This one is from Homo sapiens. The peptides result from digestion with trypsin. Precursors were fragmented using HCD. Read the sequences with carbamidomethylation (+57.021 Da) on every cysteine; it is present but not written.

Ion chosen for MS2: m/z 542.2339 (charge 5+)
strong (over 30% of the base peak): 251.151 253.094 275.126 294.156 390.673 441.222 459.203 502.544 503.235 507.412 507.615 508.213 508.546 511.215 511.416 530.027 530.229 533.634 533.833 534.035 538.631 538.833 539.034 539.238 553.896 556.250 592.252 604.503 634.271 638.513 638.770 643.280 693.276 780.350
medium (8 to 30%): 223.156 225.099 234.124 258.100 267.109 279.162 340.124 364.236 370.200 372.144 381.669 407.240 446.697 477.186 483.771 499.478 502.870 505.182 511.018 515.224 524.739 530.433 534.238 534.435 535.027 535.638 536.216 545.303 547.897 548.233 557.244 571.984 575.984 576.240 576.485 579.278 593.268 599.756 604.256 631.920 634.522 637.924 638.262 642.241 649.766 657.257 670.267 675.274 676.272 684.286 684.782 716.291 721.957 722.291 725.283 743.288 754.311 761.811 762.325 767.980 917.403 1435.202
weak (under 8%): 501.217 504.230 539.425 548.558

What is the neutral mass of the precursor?
2706.133 Da [(m/z − 1.00728) × 5].

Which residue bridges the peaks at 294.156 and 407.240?
The interval measures 113.084 and matches leucine or isoleucine (L/I), residue mass 113.084.

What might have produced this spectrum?
#1 (carb)-IHIHHDHDHHSDHEHHSDHER (confidence 0.99)

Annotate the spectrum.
[(294.156, "b2"), (340.124, "internal HSD"), (381.669, "y6-H2O²⁺"), (390.673, "y6²⁺"), (407.240, "b3"), (441.222, "y3"), (459.203, "y7²⁺"), (477.186, "internal DHHS"), (503.235, "internal IHHD"), (505.182, "internal HDHD"), (508.213, "y12³⁺"), (508.546, "y12³⁺ 13C"), (511.018, "y20⁵⁺"), (511.215, "y20⁵⁺ 13C"), (511.416, "y20⁵⁺ 13C2"), (524.739, "b8²⁺"), (538.631, "p-H2O⁵⁺"), (538.833, "p-NH3⁵⁺"), (539.034, "p-NH3⁵⁺ 13C"), (539.238, "p-NH3⁵⁺ 13C2"), (553.896, "y13³⁺"), (556.250, "y4"), (592.252, "y9²⁺"), (593.268, "b9²⁺"), (637.924, "y15³⁺"), (638.262, "y15³⁺ 13C"), (643.280, "y5"), (649.766, "y10²⁺"), (676.272, "y16³⁺"), (684.286, "y11-H2O²⁺"), (684.782, "y11-H2O²⁺ 13C"), (693.276, "y11²⁺"), (721.957, "y17³⁺"), (761.811, "y12²⁺"), (762.325, "y6-H2O"), (917.403, "y7")]